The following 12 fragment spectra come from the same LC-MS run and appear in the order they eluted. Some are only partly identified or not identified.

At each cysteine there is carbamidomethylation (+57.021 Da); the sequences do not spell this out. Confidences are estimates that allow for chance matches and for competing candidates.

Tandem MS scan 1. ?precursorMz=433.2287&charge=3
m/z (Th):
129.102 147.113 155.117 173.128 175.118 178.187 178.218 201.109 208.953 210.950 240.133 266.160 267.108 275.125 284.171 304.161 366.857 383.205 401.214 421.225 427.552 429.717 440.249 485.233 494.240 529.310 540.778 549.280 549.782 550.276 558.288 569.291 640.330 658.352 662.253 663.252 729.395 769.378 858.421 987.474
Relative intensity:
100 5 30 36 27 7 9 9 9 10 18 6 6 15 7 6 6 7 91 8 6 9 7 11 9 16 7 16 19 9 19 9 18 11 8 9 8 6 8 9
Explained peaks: 175.118 is y1, 304.161 is y2, 401.214 is y3, 201.109 is y3(2+), 529.310 is y4, 658.352 is y5, 729.395 is y6, 858.421 is y7, 429.717 is y7(2+), 987.474 is y8, 494.240 is y8(2+), 558.288 is y9(2+), 440.249 is b4, 569.291 is b5, 640.330 is b6, 769.378 is b7, 383.205 is y3-18, 485.233 is y8-18(2+), 549.280 is y9-18(2+), 155.117 is a2, 427.552 is p-17(3+), 549.782 is y9-18(2+)+i
Proposed peptides:
* T[-18.0106]VKEEAEKPER [very likely, 85%]
Modified residues: dehydration on T1 | Molecular formula: C55H92N16O20 | Cleavages seen: 9 of 10 | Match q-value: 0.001 | From protein: Glucosidase 2 subunit beta (PRKCSH, P14314) | Residues: 178-188 | Organism: Homo sapiens

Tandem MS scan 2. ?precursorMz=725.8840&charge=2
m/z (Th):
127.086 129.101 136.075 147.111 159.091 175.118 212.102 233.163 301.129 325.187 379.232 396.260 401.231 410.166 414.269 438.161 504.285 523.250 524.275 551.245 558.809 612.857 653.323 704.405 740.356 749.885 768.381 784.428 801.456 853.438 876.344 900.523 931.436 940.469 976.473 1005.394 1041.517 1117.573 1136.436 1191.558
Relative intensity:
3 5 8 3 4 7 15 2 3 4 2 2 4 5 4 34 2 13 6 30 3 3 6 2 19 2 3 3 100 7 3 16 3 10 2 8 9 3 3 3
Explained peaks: 175.118 is y1, 504.285 is y4, 704.405 is y6, 801.456 is y7, 401.231 is y7(2+), 900.523 is y8, 612.857 is y11(2+), 438.161 is b4, 551.245 is b5, 784.428 is y7-17, 410.166 is a4, 523.250 is a5, 212.102 is internal-PN, 325.187 is internal-PNL
Proposed peptides:
* [-18.0106]-EDPNLVPSISNKR [likely, 75%]

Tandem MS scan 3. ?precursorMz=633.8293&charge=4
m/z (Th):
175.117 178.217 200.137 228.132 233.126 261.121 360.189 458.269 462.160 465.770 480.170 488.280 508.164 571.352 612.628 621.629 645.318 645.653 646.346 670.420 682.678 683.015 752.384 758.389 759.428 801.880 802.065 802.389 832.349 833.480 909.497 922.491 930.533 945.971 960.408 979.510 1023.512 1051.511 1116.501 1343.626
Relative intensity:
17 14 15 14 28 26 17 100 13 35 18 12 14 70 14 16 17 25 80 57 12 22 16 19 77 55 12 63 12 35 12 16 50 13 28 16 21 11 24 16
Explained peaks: 175.117 is y1, 458.269 is y4, 571.352 is y5, 670.420 is y6, 833.480 is y7, 930.533 is y8, 465.770 is y8(2+), 1023.512 is y19(2+), 682.678 is y19(3+), 758.389 is y21(3+), 802.065 is y22(3+), 801.880 is b15(2+), 621.629 is b17(3+), 200.137 is internal-NL-28, 228.132 is internal-NL, 233.126 is internal-PY-28, 261.121 is internal-PY, 360.189 is internal-PYV, 488.280 is internal-KPYV, 683.015 is y19(3+)+i
Proposed peptides:
* KMNLGVGAYRDDN[-17.0265]GKPYVLPSVR [long shot, 30%]
* KMN[-17.0265]LGVGAYRDDNGKPYVLPSVR [long shot, 5%]
These differ only in where the modification sits.

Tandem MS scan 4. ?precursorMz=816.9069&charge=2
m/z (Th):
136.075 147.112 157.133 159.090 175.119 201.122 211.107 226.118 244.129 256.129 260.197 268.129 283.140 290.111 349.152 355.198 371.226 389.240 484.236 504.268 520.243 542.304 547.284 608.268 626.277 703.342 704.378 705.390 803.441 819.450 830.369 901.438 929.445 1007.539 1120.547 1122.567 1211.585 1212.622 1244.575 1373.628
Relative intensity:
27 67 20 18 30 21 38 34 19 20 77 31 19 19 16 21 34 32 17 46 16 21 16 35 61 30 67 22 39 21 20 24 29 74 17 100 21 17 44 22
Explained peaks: 147.112 is y1, 260.197 is y2, 389.240 is y3, 504.268 is y4, 704.378 is y6, 803.441 is y7, 1007.539 is y9, 1122.567 is y10, 211.107 is b2, 268.129 is b3, 626.277 is b6, 830.369 is b8, 929.445 is b9, 1244.575 is b12, 1373.628 is b13, 371.226 is y3-18, 703.342 is y13-17(2+), 608.268 is b6-18, 901.438 is a9, 201.122 is internal-VT, 244.129 is internal-DK
Proposed peptides:
* ID[-18.0106]GDKDGFVTVDELK [very likely, 85%]
Modified residues: dehydration on D2 | Molecular formula: C72H113N17O26 | Cleavages seen: 10 of 14 | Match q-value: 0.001 | From protein: Calumenin (CALU, O43852) | Residues: 80-94 | Organism: Homo sapiens

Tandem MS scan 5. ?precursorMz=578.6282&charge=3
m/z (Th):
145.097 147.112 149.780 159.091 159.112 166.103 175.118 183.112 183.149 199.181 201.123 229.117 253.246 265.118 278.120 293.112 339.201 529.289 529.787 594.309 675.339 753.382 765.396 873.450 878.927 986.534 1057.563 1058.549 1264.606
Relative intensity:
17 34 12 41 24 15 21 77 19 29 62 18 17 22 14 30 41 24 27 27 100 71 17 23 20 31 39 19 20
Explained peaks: 147.112 is y1, 873.450 is y7, 986.534 is y8, 1057.563 is y9, 529.289 is y9(2+), 675.339 is y11(2+), 753.382 is y13(2+), 229.117 is b2, 201.123 is a2, 265.118 is internal-YE-28, 293.112 is internal-YE, 339.201 is internal-LKD[-18.0106], 159.091 is immonium W, 529.787 is y9(2+)+i
Proposed peptides:
* EVGVYEALKD[-18.0106]DSWLK [long shot, 15%]
* EVGVYEALKDD[-18.0106]SWLK [long shot, 15%]
* EVGVYEALKDDS[-18.0106]WLK [long shot, 5%]
These differ only in where the modification sits.

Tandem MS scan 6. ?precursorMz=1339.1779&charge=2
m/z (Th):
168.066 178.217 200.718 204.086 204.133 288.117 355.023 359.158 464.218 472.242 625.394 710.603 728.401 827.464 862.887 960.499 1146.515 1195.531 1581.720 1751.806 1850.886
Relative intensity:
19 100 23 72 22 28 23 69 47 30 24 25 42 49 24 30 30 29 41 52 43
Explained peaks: 204.133 is y2, 464.218 is y4, 1195.531 is y11, 1581.720 is y15, 1751.806 is y17, 1850.886 is y18, 288.117 is b3, 359.158 is b4, 472.242 is b5, 728.401 is b8, 827.464 is b9
Proposed peptides:
* ASEAIKGAVVGIDLGTTNSCVAVMEGK [very likely, 90%]
Modified residues: only the fixed ones | Molecular formula: C112H193N31O40S2 | Cleavages seen: 10 of 26 | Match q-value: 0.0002 | From protein: Stress-70 protein, mitochondrial (HSPA9, P38646) | Residues: 47-73 | Organism: Homo sapiens

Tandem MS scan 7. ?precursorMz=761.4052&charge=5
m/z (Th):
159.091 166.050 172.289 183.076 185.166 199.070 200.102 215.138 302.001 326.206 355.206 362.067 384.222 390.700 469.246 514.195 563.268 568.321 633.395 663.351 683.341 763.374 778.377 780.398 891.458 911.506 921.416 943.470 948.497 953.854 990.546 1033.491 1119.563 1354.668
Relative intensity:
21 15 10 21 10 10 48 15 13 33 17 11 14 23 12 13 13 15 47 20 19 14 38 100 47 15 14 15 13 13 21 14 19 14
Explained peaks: 355.206 is y3, 469.246 is y4, 568.321 is y5, 683.341 is y6, 780.398 is y7, 390.700 is y7(2+), 943.470 is y8, 200.102 is b2, 384.222 is b4, 953.854 is b27(3+), 763.374 is y7-17, 183.076 is b2-17, 159.091 is immonium W
Proposed peptides:
* AQIALKLGVTANDVKNVIIWGNHSSTQYPDVNHAK as its M+1 isotope [toss-up, 55%]

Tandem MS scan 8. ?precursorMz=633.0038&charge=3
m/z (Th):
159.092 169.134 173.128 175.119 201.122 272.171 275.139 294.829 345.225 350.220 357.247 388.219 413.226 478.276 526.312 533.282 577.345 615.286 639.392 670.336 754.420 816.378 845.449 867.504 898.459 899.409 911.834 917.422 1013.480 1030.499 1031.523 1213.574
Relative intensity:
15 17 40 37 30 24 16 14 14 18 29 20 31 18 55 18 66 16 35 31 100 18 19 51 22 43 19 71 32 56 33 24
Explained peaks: 175.119 is y1, 413.226 is y3, 526.312 is y4, 639.392 is y5, 754.420 is y6, 867.504 is y7, 816.378 is b8, 917.422 is b9, 1030.499 is b10, 899.409 is b9-18, 1013.480 is b10-17
Proposed peptides:
* KGLGTDEDTIIDIITHR [near certain, 99%]
Modified residues: none | Molecular formula: C81H137N23O29 | Cleavages seen: 8 of 16 | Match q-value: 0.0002 | From protein: Annexin A6 (ANXA6, P08133) | Residues: 377-393 | Organism: Homo sapiens

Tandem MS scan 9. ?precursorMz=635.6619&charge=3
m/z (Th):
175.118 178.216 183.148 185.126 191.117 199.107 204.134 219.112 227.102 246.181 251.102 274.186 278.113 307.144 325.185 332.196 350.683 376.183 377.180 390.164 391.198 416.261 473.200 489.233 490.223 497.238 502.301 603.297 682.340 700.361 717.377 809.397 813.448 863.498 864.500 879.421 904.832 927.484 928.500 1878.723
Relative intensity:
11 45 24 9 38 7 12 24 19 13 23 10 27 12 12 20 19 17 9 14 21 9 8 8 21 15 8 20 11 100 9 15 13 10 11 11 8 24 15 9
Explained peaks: 204.134 is y2, 376.183 is y4, 490.223 is y5, 700.361 is y7, 350.683 is y7(2+), 813.448 is y8, 927.484 is y9, 219.112 is b2, 332.196 is b3, 879.421 is b8, 473.200 is y5-17, 191.117 is a2, 185.126 is internal-LA, 199.107 is internal-PE-28, 227.102 is internal-PE, 325.185 is internal-NLP, 377.180 is internal-YVN, 390.164 is internal-PEY, 489.233 is internal-PEYV, 497.238 is internal-PINGN[+0.9840]
Proposed peptides:
* AFLASPEYVNLPINGN[+0.9840]GK [very likely, 95%]
Modified residues: deamidation on N16 | Molecular formula: C87H133N21O27 | Cleavages seen: 9 of 17 | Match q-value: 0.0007 | From protein: Glutathione S-transferase P (GSTP1, P09211) | Residues: 192-209 | Organism: Homo sapiens

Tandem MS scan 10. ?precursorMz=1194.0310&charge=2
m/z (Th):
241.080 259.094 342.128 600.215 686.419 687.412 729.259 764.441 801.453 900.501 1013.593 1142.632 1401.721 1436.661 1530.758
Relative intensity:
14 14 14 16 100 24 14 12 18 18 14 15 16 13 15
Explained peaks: 686.419 is y6, 801.453 is y7, 900.501 is y8, 1013.593 is y9, 1142.632 is y10, 342.128 is b3, 600.215 is b5, 729.259 is b6, 241.080 is internal-EE-18, 259.094 is internal-EE
Proposed peptides:
* DPEEEEEEEEELVDPLTTVR [very likely, 90%]
Modified residues: none | Molecular formula: C99H155N23O45 | Cleavages seen: 8 of 19 | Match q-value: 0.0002

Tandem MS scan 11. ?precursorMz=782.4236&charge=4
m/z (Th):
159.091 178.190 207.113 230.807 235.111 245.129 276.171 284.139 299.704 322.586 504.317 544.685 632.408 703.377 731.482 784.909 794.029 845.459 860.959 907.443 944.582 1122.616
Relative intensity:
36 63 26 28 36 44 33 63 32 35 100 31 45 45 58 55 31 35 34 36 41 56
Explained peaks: 504.317 is y4, 632.408 is y5, 731.482 is y6, 944.582 is y8, 860.959 is y14(2+), 276.171 is b2, 1122.616 is b9, 703.377 is b11(2+), 784.909 is b12(2+), 245.129 is internal-PF, 284.139 is internal-PW, 159.091 is immonium W
Proposed peptides:
* FKAIHFIHQPWYFTTTYNVVKPFLK as its M+1 isotope [very likely, 90%]
Modified residues: none | Molecular formula: C157H221N35O33 | Cleavages seen: 8 of 24 | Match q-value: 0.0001 | From protein: Retinaldehyde-binding protein 1 (RLBP1, P12271) | Residues: 235-259 | Organism: Homo sapiens

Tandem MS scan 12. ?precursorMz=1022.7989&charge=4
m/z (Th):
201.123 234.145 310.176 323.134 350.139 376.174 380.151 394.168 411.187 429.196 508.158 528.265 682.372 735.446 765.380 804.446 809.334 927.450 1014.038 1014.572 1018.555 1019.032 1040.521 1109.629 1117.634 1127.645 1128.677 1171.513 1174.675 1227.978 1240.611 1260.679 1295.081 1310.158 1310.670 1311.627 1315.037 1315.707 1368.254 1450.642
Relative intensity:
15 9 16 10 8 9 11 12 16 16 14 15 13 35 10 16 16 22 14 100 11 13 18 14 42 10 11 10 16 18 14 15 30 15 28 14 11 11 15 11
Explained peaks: 310.176 is y2, 735.446 is y12(2+), 1117.634 is y19(2+), 1368.254 is y23(2+), 927.450 is b10, 1040.521 is b11, 1240.611 is b13, 1310.158 is b25(2+), 380.151 is b4-17, 1018.555 is p-17(4+), 429.196 is internal-EALD, 1310.670 is b25(2+)+i
Proposed peptides:
* KD[-18.0106]GNASGTTLLEALDCILPPTRPTDKPLRLPLQDVYK [long shot, 25%]

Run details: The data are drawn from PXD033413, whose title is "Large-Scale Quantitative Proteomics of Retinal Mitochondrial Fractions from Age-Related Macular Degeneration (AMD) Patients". Sample species: Homo sapiens. The peptides come from proteins digested with trypsin. For these measurements the instrument was Orbitrap Fusion Lumos.